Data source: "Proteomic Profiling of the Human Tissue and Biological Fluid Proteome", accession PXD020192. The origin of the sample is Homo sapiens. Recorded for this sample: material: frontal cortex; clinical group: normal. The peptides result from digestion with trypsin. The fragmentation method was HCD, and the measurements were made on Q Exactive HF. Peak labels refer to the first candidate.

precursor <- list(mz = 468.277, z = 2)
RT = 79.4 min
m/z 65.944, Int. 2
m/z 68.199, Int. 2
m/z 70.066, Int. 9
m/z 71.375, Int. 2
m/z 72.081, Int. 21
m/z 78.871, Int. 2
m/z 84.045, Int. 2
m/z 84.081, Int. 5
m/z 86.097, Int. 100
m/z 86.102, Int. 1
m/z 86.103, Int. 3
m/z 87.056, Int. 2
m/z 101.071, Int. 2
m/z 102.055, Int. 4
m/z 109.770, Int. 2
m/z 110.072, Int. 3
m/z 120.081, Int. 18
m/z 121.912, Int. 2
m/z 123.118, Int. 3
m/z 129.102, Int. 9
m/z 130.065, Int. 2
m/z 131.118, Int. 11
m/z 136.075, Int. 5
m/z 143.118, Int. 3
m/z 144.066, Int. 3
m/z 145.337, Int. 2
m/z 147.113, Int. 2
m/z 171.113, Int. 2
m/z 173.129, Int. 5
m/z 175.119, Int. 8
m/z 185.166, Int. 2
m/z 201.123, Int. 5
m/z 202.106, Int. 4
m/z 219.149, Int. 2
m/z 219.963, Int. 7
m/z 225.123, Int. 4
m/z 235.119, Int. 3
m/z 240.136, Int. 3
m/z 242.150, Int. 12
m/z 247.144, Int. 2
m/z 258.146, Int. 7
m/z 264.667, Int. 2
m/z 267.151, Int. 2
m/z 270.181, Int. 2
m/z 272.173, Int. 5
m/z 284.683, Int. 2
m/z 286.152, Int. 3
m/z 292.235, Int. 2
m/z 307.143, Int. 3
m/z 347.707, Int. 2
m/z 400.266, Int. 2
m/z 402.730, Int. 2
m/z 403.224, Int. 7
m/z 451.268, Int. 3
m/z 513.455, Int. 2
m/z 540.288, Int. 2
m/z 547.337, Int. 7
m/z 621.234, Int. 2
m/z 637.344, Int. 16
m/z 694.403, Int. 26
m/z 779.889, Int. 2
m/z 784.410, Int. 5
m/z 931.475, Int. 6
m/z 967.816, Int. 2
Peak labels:
- y1 +R, 175.12
- y2 +P, 272.17
- y3 +K, 400.27
- y4 +F, 547.34
- y5 +F, 694.40
- y5²⁺, 347.71
- b2 +LQ, 242.15
- y6-NH3²⁺, 403.22
- b2-NH3, 225.12
- immonium P, 70.07
- immonium Q-NH3, 84.05
- immonium K-NH3, 84.08
- immonium L/I, 86.10
- immonium Q, 101.07
- immonium F, 120.08
Candidate sequences:
1. LQFFKPR (confidence 0.95)
Formula: C46H70N12O9; Calculated monoisotopic mass: 934.5389 Da; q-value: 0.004; Protein: Ubiquitin carboxyl-terminal hydrolase 7 (USP7, Q93009); Termini: one end was not made by the enzyme; Residues the ladder does not order: L1-Q2